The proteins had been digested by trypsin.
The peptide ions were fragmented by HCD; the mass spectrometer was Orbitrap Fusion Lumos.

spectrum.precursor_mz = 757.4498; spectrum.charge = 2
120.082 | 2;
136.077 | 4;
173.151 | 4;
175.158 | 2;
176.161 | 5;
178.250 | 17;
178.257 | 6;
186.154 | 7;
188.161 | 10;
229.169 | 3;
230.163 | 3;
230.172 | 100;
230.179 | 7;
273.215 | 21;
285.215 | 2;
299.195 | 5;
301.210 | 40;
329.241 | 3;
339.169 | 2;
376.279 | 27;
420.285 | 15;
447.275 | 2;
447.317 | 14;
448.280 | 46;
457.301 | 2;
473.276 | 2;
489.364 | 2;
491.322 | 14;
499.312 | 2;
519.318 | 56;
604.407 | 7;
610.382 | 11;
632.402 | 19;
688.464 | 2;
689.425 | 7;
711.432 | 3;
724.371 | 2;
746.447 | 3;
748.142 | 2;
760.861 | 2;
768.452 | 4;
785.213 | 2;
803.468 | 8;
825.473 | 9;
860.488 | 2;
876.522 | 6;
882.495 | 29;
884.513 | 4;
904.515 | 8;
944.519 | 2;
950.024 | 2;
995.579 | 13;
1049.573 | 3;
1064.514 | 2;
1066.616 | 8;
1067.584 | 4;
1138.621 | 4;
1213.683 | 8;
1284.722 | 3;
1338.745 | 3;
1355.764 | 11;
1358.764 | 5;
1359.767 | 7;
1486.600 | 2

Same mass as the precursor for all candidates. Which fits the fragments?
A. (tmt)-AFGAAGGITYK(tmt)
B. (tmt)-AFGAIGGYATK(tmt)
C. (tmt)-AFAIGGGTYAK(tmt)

Best fit: C
Totals of matched b and y ions: 6 for A, 12 for B and 20 for C.

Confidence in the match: firm
Fragment assignments: 120.082: immonium F | 136.077: immonium Y | 230.172: tag ion | 273.215: a1 | 301.210: b1 | 376.279: y1 | 420.285: a2 | 447.317: y2 | 448.280: b2 | 491.322: a3 | 519.318: b3 | 604.407: a4 | 610.382: y3 | 632.402: b4 | 689.425: b5 | 711.432: y4 | 746.447: b6 | 768.452: y5 | 803.468: b7 | 825.473: y6 | 876.522: a8 | 882.495: y7 | 904.515: b8 | 995.579: y8 | 1049.573: b9-H2O | 1066.616: y9 | 1067.584: b9 | 1138.621: b10 | 1213.683: y10